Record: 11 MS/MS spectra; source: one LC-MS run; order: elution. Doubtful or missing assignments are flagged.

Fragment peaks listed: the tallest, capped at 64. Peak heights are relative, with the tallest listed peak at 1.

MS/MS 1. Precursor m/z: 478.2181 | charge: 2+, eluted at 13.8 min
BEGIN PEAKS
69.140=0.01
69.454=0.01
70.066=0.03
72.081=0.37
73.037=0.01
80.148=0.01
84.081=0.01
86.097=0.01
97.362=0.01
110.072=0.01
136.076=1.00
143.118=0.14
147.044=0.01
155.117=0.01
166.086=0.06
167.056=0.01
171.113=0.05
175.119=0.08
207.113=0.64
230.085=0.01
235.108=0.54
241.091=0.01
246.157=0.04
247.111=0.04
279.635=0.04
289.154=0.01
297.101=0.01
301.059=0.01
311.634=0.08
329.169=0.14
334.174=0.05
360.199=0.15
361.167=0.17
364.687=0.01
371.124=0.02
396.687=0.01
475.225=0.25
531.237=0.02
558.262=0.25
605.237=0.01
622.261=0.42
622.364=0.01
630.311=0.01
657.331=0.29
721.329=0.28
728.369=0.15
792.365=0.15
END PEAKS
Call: YAVM[+15.9949]DNAR
Conf.: 0.99
Annotation:
  72.081 V immonium
  136.076 Y immonium
  143.118 AV-CO internal
  171.113 AV internal
  175.119 y1
  207.113 a2
  235.108 b2
  246.157 y2
  247.111 VM[+15.9949] internal
  279.635 y5-CH4SO++
  311.634 y5++
  329.169 y6-CH4SO++
  334.174 b3
  360.199 y3
  361.167 y6++
  364.687 y7-CH4SO++
  396.687 y7++
  475.225 y4
  558.262 y5-CH4SO
  605.237 y5-NH3
  622.261 y5
  657.331 y6-CH4SO
  721.329 y6
  728.369 y7-CH4SO
  792.365 y7

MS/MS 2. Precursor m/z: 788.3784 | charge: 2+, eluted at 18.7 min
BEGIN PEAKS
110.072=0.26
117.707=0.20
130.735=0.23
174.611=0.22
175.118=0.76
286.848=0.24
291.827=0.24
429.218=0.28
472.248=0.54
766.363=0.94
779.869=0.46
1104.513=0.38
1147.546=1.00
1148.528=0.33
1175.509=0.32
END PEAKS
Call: TGNRPGFSSAEAPER
Conf.: 0.60
Annotation:
  175.118 y1
  429.218 b4
  472.248 y4
  779.869 precursor-NH3++
  1104.513 b11
  1147.546 y11

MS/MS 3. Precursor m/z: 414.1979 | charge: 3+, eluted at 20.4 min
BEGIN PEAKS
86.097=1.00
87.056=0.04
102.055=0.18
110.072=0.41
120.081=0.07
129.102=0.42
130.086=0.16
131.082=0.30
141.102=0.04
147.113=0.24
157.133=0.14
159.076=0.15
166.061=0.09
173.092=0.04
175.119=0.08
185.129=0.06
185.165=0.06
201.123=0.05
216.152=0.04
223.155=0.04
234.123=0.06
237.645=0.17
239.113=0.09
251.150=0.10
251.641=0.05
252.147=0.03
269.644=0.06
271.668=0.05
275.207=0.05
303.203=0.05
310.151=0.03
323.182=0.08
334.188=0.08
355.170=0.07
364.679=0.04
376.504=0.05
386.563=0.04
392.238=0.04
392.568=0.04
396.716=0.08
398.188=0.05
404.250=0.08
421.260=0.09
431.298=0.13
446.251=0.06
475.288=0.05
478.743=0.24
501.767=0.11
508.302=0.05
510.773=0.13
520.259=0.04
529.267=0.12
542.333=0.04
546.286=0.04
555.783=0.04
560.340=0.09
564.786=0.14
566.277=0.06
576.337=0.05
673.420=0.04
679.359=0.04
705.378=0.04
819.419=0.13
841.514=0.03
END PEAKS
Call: LHADM[+15.9949]LEHMK
Conf.: 0.40
Other possibilities: LHADMLEHM[+15.9949]K 0.20
Annotation (first sequence):
  86.097 L/I immonium
  102.055 E immonium
  110.072 H immonium
  129.102 y1-H2O
  130.086 y1-NH3
  147.113 y1
  223.155 a2
  251.150 b2
  376.504 y9+++
  398.188 y3-NH3
Probably mixed in: M[+15.9949]LHPALEGVKK, charge 3, m/z 413.57; its peaks: y2 275.207, y4 431.298, y5 560.340, b5 566.277, y6 673.420, b6 679.359, y8 841.514

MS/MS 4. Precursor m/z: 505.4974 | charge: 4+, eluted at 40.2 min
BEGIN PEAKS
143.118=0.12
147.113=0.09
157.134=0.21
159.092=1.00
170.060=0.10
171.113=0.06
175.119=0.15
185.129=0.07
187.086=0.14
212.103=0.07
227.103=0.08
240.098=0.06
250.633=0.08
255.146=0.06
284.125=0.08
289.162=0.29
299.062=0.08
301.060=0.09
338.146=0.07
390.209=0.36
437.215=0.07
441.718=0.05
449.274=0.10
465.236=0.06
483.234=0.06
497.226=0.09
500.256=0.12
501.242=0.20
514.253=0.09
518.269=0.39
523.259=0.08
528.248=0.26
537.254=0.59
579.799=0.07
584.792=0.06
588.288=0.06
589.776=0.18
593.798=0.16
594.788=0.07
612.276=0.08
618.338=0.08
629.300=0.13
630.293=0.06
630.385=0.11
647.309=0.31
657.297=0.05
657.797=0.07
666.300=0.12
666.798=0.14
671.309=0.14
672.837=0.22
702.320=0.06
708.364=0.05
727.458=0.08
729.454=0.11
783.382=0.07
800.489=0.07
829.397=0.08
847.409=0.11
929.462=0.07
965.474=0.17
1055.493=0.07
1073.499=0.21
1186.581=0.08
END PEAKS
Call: EAHLHTTGPEIWEQTGGR
Conf.: 0.99
Annotation:
  159.092 W immonium
  175.119 y1
  227.103 PE internal
  250.633 y5-H2O++
  284.125 GPE internal
  289.162 y3
  338.146 b3
  390.209 y4
  500.256 y5-H2O
  501.242 b13+++
  518.269 y5
  528.248 b10-H2O++
  537.254 b10++
  584.792 b11-H2O++
  588.288 b5
  593.798 b11++
  629.300 y6-H2O
  647.309 y6
  829.397 b8-H2O
  847.409 b8
  1055.493 b10-H2O
  1073.499 b10
  1186.581 b11

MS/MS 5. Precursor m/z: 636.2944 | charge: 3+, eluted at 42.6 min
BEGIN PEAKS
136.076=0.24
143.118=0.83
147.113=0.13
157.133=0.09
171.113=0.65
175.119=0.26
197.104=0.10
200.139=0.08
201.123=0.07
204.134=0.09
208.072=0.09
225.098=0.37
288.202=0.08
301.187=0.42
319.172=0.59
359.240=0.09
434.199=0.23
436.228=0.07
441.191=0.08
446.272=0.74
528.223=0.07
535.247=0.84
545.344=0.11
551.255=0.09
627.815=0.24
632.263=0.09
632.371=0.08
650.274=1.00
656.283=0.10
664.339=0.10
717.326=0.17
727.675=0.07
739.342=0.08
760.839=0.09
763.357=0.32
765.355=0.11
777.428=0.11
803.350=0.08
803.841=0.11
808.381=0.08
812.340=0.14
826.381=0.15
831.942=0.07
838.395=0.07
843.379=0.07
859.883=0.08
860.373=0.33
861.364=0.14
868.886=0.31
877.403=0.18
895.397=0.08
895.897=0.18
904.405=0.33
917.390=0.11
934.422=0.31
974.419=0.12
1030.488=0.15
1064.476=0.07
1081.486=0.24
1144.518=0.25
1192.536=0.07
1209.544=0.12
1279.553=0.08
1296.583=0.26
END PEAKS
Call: VALCSHSQFGNLDTDSGR
Conf.: 0.90
Annotation:
  143.118 a2
  171.113 b2
  175.119 y1
  197.104 SH-CO internal
  225.098 SH internal
  319.172 y3
  434.199 y4
  441.191 LCSH internal
  535.247 y5
  632.263 y6-H2O
  650.274 y6
  717.326 y13++
  760.839 y14++
  763.357 y7
  808.381 b8-H2O
  812.340 y15++
  826.381 b8
  859.883 y16-H2O++
  860.373 y8-NH3
  868.886 y16++
  877.403 y8
  895.397 y17-H2O++
  895.897 y17-NH3++
  904.405 y17++
  917.390 y9-NH3
  934.422 y9
  1081.486 y10
  1144.518 b11
  1209.544 y11
  1279.553 y12-NH3
  1296.583 y12

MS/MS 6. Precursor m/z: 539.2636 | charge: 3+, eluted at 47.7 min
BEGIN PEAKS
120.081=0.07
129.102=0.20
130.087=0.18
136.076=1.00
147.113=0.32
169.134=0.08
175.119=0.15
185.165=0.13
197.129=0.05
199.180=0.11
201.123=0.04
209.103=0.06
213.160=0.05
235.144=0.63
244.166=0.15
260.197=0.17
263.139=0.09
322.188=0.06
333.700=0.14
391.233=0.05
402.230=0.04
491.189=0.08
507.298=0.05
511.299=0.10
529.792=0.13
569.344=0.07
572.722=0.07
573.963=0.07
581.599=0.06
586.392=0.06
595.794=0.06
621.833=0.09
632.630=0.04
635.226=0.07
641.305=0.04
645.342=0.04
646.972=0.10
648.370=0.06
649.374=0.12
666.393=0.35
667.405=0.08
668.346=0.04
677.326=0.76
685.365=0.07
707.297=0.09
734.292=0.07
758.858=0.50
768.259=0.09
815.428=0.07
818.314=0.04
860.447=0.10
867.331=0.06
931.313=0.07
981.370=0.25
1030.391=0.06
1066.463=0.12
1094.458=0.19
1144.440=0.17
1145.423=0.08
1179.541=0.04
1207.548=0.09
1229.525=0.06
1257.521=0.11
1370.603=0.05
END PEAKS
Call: VYYDRDCDVNLIK
Conf.: 0.90
Annotation:
  129.102 y1-H2O
  130.087 y1-NH3
  136.076 Y immonium
  147.113 y1
  235.144 a2
  244.166 y4++
  260.197 y2
  263.139 b2
  586.392 y5
  595.794 y10++
  677.326 y11++
  758.858 y12++
  1030.391 b8

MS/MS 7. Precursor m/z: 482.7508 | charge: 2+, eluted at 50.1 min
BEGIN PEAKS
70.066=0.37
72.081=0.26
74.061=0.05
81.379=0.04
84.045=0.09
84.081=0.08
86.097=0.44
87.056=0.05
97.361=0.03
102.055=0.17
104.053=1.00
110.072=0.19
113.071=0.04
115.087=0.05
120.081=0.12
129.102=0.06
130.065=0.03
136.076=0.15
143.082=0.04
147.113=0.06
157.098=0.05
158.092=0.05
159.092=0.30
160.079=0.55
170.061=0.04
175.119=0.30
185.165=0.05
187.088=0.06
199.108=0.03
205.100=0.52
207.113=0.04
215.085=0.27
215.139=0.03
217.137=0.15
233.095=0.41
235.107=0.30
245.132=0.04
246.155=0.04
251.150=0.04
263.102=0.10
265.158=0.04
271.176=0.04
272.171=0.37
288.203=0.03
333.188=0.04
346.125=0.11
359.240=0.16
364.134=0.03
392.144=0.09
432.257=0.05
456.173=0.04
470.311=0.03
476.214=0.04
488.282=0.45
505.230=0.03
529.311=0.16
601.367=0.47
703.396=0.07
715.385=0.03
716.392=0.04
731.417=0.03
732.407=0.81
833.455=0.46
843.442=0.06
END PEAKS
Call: MTMIEAIR
Conf.: 0.99
Annotation:
  74.061 T immonium
  84.045 E-H2O immonium
  86.097 L/I immonium
  102.055 E immonium
  104.053 M immonium
  158.092 y1-NH3
  175.119 y1
  205.100 a2
  215.085 b2-H2O
  217.137 MI-CO internal
  233.095 b2
  245.132 MI internal
  271.176 y2-NH3
  288.203 y2
  346.125 b3-H2O
  359.240 y3
  364.134 b3
  488.282 y4
  601.367 y5
  715.385 y6-NH3
  732.407 y6
  833.455 y7

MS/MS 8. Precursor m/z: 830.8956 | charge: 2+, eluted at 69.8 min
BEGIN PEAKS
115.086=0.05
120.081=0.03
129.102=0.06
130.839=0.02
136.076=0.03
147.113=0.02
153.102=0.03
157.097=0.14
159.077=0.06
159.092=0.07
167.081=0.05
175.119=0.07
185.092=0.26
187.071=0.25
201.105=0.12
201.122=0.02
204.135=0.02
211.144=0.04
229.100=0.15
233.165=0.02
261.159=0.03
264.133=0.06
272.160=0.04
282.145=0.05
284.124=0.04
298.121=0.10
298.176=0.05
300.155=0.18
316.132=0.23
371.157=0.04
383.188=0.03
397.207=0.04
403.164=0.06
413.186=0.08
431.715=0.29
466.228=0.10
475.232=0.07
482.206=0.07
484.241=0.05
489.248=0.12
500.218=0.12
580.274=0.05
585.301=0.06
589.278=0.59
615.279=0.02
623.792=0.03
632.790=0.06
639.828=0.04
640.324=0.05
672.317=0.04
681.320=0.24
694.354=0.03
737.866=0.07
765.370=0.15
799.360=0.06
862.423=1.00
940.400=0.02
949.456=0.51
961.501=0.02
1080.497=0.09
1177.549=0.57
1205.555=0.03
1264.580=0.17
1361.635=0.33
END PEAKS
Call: GELPSPMSPPSGCVFR
Conf.: 0.90
Annotation:
  120.081 F immonium
  157.097 PS-CO internal
  159.077 a2
  167.081 PS-H2O internal
  175.119 y1
  185.092 PS internal
  187.071 b2
  201.105 PM-CO internal
  211.144 LP internal
  229.100 PM internal
  272.160 a3
  282.145 b3-H2O
  298.121 SPM-H2O internal
  298.176 LPS internal
  300.155 b3
  316.132 SPM internal
  397.207 b4
  403.164 SPMS internal
  413.186 PSPM internal
  431.715 y8++
  466.228 b5-H2O
  475.232 y9++
  484.241 b5
  500.218 PSPMS internal
  580.274 y11-H2O++
  589.278 y11++
  623.792 y12-H2O++
  632.790 y12++
  672.317 y13-H2O++
  681.320 y13++
  737.866 y14++
  765.370 y7
  799.360 b8
  862.423 y8
  949.456 y9
  1080.497 b11
  1177.549 y11
  1264.580 y12
  1361.635 y13

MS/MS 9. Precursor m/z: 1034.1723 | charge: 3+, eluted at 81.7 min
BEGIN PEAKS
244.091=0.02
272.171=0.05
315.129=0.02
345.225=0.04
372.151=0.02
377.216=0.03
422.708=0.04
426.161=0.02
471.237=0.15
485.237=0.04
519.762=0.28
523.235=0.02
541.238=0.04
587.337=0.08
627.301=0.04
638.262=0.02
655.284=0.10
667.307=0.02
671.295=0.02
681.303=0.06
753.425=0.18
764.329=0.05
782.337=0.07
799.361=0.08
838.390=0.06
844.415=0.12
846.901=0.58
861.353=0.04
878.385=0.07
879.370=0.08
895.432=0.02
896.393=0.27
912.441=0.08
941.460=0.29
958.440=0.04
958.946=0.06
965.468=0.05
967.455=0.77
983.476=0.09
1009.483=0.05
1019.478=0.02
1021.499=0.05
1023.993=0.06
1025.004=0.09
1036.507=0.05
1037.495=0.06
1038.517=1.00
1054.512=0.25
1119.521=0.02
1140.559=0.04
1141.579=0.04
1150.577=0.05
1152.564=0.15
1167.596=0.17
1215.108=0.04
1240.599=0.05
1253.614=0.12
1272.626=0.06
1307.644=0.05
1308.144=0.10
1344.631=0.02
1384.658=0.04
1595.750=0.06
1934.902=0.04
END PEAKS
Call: LDQQGEQLAAIPGSPPNMTNPPPGCPFAPR
Conf.: 0.90
Annotation:
  272.171 y2
  315.129 QGE internal
  422.708 y8++
  471.237 y9++
  485.237 b4
  519.762 y10++
  587.337 y5
  627.301 y12++
  655.284 PPNMTN internal
  671.295 b6
  782.337 b7-NH3
  799.361 b7
  838.390 y16-NH3++
  844.415 y8
  846.901 y16++
  895.432 b8-NH3
  912.441 b8
  941.460 y9
  958.440 y19-H2O++
  958.946 y19-NH3++
  965.468 b9-H2O
  967.455 y19++
  983.476 b9
  1021.499 y10-NH3
  1023.993 y20++
  1036.507 b10-H2O
  1037.495 b10-NH3
  1038.517 y10
  1054.512 b10
  1150.577 b11-NH3
  1152.564 y11
  1167.596 b11
  1253.614 y12
  1384.658 y13
  1595.750 y15
Probably mixed in: DGAQLADFSGRPQPGDVFEEQVPPVDLGR, charge 3, m/z 1032.84; its peaks: b3 244.091, y3 345.225, b4 372.151, y7 753.425

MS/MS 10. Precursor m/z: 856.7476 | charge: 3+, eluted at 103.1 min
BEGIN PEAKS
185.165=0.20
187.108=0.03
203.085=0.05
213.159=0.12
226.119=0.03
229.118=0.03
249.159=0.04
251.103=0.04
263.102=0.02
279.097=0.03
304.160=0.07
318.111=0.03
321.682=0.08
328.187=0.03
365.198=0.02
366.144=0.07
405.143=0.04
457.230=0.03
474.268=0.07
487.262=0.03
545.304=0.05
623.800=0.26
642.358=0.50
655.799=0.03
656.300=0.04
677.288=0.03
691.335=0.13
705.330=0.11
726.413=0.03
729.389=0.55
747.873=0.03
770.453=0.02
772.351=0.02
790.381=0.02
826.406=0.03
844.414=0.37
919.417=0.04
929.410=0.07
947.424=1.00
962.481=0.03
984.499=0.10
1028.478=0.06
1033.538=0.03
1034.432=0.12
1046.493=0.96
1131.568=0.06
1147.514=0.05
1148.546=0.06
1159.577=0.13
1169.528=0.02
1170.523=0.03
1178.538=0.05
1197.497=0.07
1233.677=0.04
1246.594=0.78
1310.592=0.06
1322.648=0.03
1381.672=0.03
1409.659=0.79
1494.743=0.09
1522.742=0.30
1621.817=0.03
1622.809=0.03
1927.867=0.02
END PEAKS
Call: VLDELREEFDYIVCDSPAGIER
Conf.: 0.90
Annotation:
  185.165 a2
  203.085 VC internal
  213.159 b2
  226.119 PAG internal
  229.118 LD internal
  251.103 DY-CO internal
  263.102 FD internal
  279.097 DY internal
  304.160 y2
  318.111 VCD internal
  321.682 y6++
  328.187 b3
  365.198 y7++
  405.143 VCDS internal
  457.230 b4
  474.268 y4
  545.304 y5
  623.800 b10++
  642.358 y6
  705.330 b11++
  726.413 b6
  729.389 y7
  826.406 y8-H2O
  844.414 y8
  929.410 y9-H2O
  947.424 y9
  984.499 b8
  1028.478 y10-H2O
  1046.493 y10
  1131.568 b9
  1159.577 y11
  1169.528 y20-H2O++
  1178.538 y20++
  1246.594 b10
  1322.648 y12
  1381.672 a11
  1409.659 b11
  1494.743 a12
  1522.742 b12
  1621.817 b13
  1622.809 b13 isotope

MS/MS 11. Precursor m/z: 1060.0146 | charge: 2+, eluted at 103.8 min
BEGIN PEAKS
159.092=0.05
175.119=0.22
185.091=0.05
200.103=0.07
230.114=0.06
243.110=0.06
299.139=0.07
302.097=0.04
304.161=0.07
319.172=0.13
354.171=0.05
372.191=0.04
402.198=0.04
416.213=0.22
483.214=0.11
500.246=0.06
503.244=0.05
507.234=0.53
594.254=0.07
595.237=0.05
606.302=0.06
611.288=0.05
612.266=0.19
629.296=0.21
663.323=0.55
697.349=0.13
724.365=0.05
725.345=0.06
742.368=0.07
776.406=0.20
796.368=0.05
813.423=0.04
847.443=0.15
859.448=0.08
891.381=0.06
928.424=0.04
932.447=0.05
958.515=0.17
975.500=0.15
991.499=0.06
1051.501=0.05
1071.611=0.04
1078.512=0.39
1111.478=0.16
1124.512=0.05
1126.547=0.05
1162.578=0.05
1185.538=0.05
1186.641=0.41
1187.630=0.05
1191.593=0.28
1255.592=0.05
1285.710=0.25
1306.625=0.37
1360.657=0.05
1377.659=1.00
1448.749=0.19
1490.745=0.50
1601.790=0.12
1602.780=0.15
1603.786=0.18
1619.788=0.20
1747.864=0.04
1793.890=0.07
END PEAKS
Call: LGSNQEIADLCQALGVGMGSR
Conf.: 0.90
Annotation:
  175.119 y1
  200.103 QA internal
  243.110 NQ internal
  319.172 y3
  372.191 b4
  483.214 b5-NH3
  500.246 b5
  507.234 y5
  606.302 y6
  612.266 b6-NH3
  629.296 b6
  663.323 y7
  724.365 b7-H2O
  725.345 b7-NH3
  742.368 b7
  776.406 y8
  847.443 y9
  928.424 b9
  975.500 y10
  1051.501 precursor-NH3++
  1078.512 y11
  1191.593 y12
  1306.625 y13
  1377.659 y14
  1490.745 y15
  1601.790 y16-H2O
  1602.780 y16-NH3
  1603.786 y16-NH3 isotope
  1619.788 y16
  1747.864 y17

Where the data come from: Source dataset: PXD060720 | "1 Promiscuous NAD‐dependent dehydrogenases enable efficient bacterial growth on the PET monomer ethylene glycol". The origin of the sample is Paracoccus denitrificans SD1. Experimental condition: material: cells. Enzyme used for proteolysis: trypsin. Mass spectrometer: Orbitrap Exploris 480. Fragmentation method: HCD.